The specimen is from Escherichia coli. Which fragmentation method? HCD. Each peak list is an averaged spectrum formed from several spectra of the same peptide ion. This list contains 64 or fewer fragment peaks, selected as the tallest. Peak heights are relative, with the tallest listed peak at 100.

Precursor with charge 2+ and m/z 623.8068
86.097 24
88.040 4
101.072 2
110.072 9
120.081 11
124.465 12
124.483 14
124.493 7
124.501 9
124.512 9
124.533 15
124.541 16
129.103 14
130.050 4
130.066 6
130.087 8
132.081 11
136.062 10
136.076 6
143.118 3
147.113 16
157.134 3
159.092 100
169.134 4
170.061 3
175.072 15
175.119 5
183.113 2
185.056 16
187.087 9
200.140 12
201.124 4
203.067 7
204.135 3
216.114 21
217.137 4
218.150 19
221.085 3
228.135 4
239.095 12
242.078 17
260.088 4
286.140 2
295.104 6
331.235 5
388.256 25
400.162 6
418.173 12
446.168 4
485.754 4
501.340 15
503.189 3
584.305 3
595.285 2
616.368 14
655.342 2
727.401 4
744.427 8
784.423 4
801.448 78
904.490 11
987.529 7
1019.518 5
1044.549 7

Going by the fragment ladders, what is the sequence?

For precursor m/z 623.8068 and charge 2+: neutral mass 1245.599 Da.

y series (read from the C-terminus; start 19.018, water plus a proton):
y1 147.113: +128.095 = K
y2 218.150: +71.037 = A
y3 331.235: +113.085 = L/I
y4 388.256: +57.021 = G
y5 501.340: +113.084 = L/I
y6 616.368: +115.028 = D
y7 744.427: +128.059 = Q
y8 801.448: +57.021 = G
y9 987.529: +186.081 = W
y10 1044.549: +57.020 = G
Spacing between the final y ion and MH+: 202.06 = possibly D + S (order not shown)

b series from the N-terminal end, starting value H+ (1.007):
b2 203.067: +202.060 = possibly A + M, or C + V, or D + S (order not shown)
b3 260.088: +57.021 = G
b4 446.168: +186.080 = W
b5 503.189: +57.021 = G

These singly charged ions give only part of the sequence: <202.060>GWGQDLGLAK. I and L are not distinguished.

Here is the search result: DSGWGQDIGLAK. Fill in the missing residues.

The gap of 202.060 is DS, calculated 202.059.
The peptide's calculated mass is 1245.599 Da.

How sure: 99%
Peaks accounted for: 86.097: imm L/I, 88.040: a_1, 101.072: imm Q, 129.103: y_1-H2O, 130.087: y_1-NH3, 147.113: y_1, 159.092: imm W, 175.072: a_2, 185.056: b_2-H2O, 200.140: y_2-H2O, 201.124: y_2-NH3, 203.067: b_2, 218.150: y_2, 242.078: b_3-H2O, 260.088: b_3, 286.140: int DIG, 331.235: y_3, 388.256: y_4, 418.173: a_4, 446.168: b_4, 485.754: y_9-NH3²⁺, 501.340: y_5, 503.189: b_5, 616.368: y_6, 727.401: y_7-NH3, 744.427: y_7, 784.423: y_8-NH3, 801.448: y_8, 987.529: y_9, 1044.549: y_10